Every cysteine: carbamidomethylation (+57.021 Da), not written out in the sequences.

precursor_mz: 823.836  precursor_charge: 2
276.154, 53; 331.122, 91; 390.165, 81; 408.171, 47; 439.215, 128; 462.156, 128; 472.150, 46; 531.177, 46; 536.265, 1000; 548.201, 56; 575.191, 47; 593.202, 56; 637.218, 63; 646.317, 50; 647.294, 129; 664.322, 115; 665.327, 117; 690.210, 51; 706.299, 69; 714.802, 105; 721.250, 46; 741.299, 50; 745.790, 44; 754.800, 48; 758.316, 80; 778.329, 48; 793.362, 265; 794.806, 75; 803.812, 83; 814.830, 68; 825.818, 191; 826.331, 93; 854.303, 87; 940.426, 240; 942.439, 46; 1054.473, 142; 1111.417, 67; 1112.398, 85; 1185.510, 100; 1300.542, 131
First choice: MSQDMNFEQPYEK, 0.99
PTMs: none; Elemental formula: C70H103N17O25S2; Matched intensity: 72%; Bonds covered: 11 of 12; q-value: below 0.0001; Residues the ladder does not order: E12-K13
Fragment assignments:
m/z 536.27: y4
m/z 793.36: y6
m/z 940.43: y7
m/z 1054.47: y8
m/z 1300.54: y10
m/z 647.29: y5-NH3
m/z 439.22: y3
m/z 462.16: b4
m/z 664.32: y5
m/z 714.80: y11++
m/z 1185.51: y9
m/z 331.12: SQD internal
m/z 854.30: b7
m/z 758.32: y12++
m/z 706.30: y11-NH3++
m/z 814.83: precursor-H2O++
m/z 1111.42: b9
m/z 593.20: b5
m/z 276.15: y2
m/z 690.21: b6-NH3
m/z 646.32: y5-H2O
m/z 575.19: b5-H2O

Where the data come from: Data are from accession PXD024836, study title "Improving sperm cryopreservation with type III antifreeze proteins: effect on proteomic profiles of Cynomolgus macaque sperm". enzyme=trypsin. The experiment used timsTOF Pro as its mass spectrometer.